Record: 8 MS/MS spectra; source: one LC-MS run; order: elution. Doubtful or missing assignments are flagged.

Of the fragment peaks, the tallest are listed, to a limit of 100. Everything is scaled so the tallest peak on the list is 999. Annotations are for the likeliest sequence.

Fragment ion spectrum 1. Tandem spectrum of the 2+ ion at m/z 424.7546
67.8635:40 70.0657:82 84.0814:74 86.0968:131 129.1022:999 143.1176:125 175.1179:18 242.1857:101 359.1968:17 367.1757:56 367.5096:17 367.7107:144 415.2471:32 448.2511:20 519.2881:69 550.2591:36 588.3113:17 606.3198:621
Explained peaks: 84.0814 is imm K-NH3, 86.0968 is imm L/I, 175.1179 is y1, 242.1857 is b2, 359.1968 is y7-NH3^2+, 367.7107 is y7^2+, 415.2471 is parent-H2O^2+, 448.2511 is y4, 519.2881 is y5, 588.3113 is y6-H2O, 606.3198 is y6
Match: LKSASVSR via the M+1 peak
Est. probability: 99%
Formula: C35H66N12O12
Share of listed intensity explained: 48%
Neutral mass: 847.495 Da (M+1 peak)
Order not fixed by the main ion series: S5-S7

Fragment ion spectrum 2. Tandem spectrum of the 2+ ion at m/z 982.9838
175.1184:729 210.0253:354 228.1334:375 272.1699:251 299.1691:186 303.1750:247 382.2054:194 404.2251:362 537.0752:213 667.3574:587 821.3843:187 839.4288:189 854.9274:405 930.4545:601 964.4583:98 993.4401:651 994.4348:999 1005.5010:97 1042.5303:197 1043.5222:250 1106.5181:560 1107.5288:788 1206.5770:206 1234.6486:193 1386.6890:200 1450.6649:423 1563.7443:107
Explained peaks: 175.1184 is y1, 228.1334 is b2, 299.1691 is b3, 303.1750 is y3, 382.2054 is b4-H2O, 404.2251 is y4, 839.4288 is b8-NH3, 994.4348 is y10, 1107.5288 is y11, 1206.5770 is y12, 1450.6649 is y14, 1563.7443 is y15
Match: LNATLDEVLGDDM(+15.99)GVTGAR via the M+2 peak
Est. probability: 99%
Formula: C80H135N23O32S
Share of listed intensity explained: 50%
Neutral mass: 1963.953 Da (M+2 peak)
Order not fixed by the main ion series: L1-N2, D6-E7, G10-V15, G17-A18

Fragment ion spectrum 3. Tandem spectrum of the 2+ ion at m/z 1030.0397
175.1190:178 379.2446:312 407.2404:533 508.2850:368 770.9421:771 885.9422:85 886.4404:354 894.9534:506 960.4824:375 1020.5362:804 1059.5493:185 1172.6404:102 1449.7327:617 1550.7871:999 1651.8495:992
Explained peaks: 175.1190 is y1, 379.2446 is a4, 407.2404 is b4, 508.2850 is b5, 885.9422 is y16-H2O^2+, 886.4404 is b9, 894.9534 is y16^2+, 960.4824 is y8, 1020.5362 is parent-H2O^2+, 1059.5493 is y9, 1172.6404 is y10, 1449.7327 is y13, 1550.7871 is y14, 1651.8495 is y15
Match: GVLHTTGGYLVYAALTHER via the M+1 peak
Est. probability: 90%
Formula: C93H144N26O27
Share of listed intensity explained: 89%
Neutral mass: 2058.065 Da (M+1 peak)
Order not fixed by the main ion series: G1-L3, G7-Y9, Y12-E18

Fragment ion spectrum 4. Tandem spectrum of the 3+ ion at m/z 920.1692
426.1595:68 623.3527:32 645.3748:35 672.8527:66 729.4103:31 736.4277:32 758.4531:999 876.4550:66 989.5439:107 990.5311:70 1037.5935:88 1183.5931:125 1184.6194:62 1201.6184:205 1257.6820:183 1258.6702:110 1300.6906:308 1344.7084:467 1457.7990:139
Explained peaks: 623.3527 is y5, 645.3748 is b5, 672.8527 is y12^2+, 729.4103 is y13^2+, 736.4277 is y6, 758.4531 is b6, 1037.5935 is y9, 1183.5931 is b11-H2O, 1201.6184 is b11, 1257.6820 is y11, 1300.6906 is b12, 1344.7084 is y12, 1457.7990 is y13
Match: RFEVLIPSDGSVISGYTTVINKYAK via the M+1 peak
Est. probability: 90%
Formula: C126H201N31O38
Share of listed intensity explained: 85%
Neutral mass: 2757.486 Da (M+1 peak)
Order not fixed by the main ion series: R1-L5, P7-S11, G15-Y16, T17-V19, N21-K25

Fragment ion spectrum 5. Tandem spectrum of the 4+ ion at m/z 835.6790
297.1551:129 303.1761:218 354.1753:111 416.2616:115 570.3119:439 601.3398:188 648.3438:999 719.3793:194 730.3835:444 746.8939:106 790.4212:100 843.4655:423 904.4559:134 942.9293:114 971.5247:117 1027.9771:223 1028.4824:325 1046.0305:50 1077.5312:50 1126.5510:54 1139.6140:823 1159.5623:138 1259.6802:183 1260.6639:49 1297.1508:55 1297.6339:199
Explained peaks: 297.1551 is int PAQ, 303.1761 is y3, 354.1753 is int PAGGA, 416.2616 is y4, 570.3119 is y11^2+, 601.3398 is y6, 730.3835 is y7, 746.8939 is y16^2+, 843.4655 is y8, 971.5247 is y9, 1139.6140 is y11, 1259.6802 is b12
Match: LAILDLHPTGPMWGEGASPAGGAPAQLENAIGAR via the M+1 peak
Est. probability: 90%
Formula: C147H232N42O45S
Share of listed intensity explained: 55%
Neutral mass: 3338.687 Da (M+1 peak)
Order not fixed by the main ion series: L1-M12, W13-S18, P19-A23, P24-A25, N29-A30, G32-R34

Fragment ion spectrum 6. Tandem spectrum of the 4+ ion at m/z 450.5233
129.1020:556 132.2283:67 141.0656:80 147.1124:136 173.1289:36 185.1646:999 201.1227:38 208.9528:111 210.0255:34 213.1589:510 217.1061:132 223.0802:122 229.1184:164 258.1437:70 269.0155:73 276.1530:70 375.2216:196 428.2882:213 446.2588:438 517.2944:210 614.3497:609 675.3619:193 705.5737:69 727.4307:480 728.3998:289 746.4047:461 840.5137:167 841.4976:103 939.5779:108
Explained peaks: 129.1020 is y1-H2O, 147.1124 is y1, 173.1289 is int SL-CO, 185.1646 is int IV-CO, 201.1227 is int SL, 213.1589 is int IV, 229.1184 is int DL, 258.1437 is y2-H2O, 276.1530 is y2, 375.2216 is y3, 428.2882 is b4, 446.2588 is y4, 517.2944 is y5, 614.3497 is b6, 675.3619 is y7, 727.4307 is b7, 728.3998 is y8-H2O, 746.4047 is y8, 840.5137 is b8, 939.5779 is b9
Match: KVSLADLIVLAGTAAVEK via the M+1 peak
Est. probability: 99%
Formula: C81H144N20O25
Share of listed intensity explained: 88%
Neutral mass: 1798.064 Da (M+1 peak)
Order not fixed by the main ion series: K1-L4, A5-D6, G12-T13

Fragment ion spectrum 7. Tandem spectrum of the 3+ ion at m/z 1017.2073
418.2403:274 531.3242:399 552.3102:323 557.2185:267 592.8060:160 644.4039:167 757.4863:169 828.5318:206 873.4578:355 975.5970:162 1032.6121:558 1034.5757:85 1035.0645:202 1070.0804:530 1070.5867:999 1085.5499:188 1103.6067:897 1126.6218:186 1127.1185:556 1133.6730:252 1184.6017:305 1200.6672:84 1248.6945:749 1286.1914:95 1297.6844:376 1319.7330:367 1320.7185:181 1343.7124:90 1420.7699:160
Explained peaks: 418.2403 is y4, 531.3242 is y5, 592.8060 is b11^2+, 644.4039 is y6, 757.4863 is y7, 828.5318 is y8, 873.4578 is b8, 975.5970 is y9, 1032.6121 is y10, 1085.5499 is b10, 1133.6730 is y11, 1184.6017 is b11, 1248.6945 is y12, 1297.6844 is b12, 1319.7330 is y13, 1420.7699 is y14
Match: RGVMLTNTPDVLTETTADTGFALILATAR via the M+1 peak
Est. probability: 99%
Formula: C132H222N36O44S
Share of listed intensity explained: 52%
Neutral mass: 3048.600 Da (M+1 peak)
Order not fixed by the main ion series: R1-T8, P9-D10, T13-T15, A26-R29

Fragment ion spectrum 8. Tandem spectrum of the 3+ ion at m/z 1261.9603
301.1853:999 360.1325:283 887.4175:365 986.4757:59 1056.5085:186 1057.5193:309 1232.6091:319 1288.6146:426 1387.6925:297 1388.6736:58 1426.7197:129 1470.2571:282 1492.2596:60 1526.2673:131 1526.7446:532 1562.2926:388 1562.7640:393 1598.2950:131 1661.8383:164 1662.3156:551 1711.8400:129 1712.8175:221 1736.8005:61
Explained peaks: 301.1853 is y3, 887.4175 is y8, 986.4757 is y9, 1056.5085 is b19^2+, 1057.5193 is y10, 1288.6146 is y13, 1387.6925 is y14
Match: EHVLC(+57.02)LADNETDLLAQFAAVLAVGSSAVWVDGEPGK via the M+2 peak
Est. probability: 50%
Also possible: EHVLC(+57.02)LADN(+0.98)ETDLLAQFAAVLAVGSSAVWVDGEPGK via the M+1 peak (5%)
Deamidation and a 13C precursor both add about 1 Da.
Neutral mass: 3782.859 Da (M+2 peak)

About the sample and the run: This one is from Pseudomonas putida KT2440. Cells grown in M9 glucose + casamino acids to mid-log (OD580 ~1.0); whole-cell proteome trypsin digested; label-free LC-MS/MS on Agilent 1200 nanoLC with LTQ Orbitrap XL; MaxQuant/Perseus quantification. Experimental condition: strain: PaW85 (KT2440 isogenic); material: whole cells; genotype: rluA deletion; medium: M9 glucose + casamino acids; time: mid-log phase. Proteins were subjected to digestion with trypsin. Mass spectrometer: LTQ Orbitrap XL.